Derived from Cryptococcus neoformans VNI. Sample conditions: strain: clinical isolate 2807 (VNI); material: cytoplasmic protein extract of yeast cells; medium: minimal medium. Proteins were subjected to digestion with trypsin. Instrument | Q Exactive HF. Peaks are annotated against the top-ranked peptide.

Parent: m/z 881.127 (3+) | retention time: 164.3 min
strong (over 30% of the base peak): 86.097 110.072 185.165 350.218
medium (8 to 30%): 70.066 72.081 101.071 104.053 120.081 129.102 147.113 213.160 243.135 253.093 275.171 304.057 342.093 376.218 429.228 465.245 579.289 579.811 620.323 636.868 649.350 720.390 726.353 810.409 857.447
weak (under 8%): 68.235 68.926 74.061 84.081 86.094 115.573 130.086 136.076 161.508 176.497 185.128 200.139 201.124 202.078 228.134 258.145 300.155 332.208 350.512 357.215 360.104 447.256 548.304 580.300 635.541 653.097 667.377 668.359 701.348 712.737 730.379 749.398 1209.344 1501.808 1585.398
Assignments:
m/z 147.113: y1
m/z 74.061: y1(2+)
m/z 275.171: y2
m/z 376.218: y3
m/z 447.256: y4
m/z 548.304: y5
m/z 649.350: y6
m/z 720.390: y7
m/z 857.447: y8
m/z 429.228: y8(2+)
m/z 579.811: y11(2+)
m/z 730.379: y14(2+)
m/z 810.409: y22(3+)
m/z 213.160: b2
m/z 350.218: b3
m/z 465.245: b4
m/z 579.289: b5
m/z 726.353: b6
m/z 620.323: b11(2+)
m/z 129.102: y1-H2O
m/z 130.086: y1-NH3
m/z 258.145: y2-NH3
m/z 332.208: b3-H2O
m/z 185.165: a2
m/z 201.124: TV internal
m/z 243.135: IE internal
m/z 253.093: HD internal
m/z 300.155: IEG internal
m/z 72.081: immonium V
m/z 84.081: immonium K-NH3
m/z 86.097: immonium L/I
m/z 101.071: immonium Q
m/z 104.053: immonium M
m/z 110.072: immonium H
m/z 120.081: immonium F
Rank 1: VIHDNFTIIEGLMTTVHATTATQK
Certainty: 99%
Modified residues: none
Theoretical neutral mass: 2640.3581 Da
Share of listed intensity explained: 77%
Bond coverage: 16 of 23
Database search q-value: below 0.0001
Species: Cryptococcus neoformans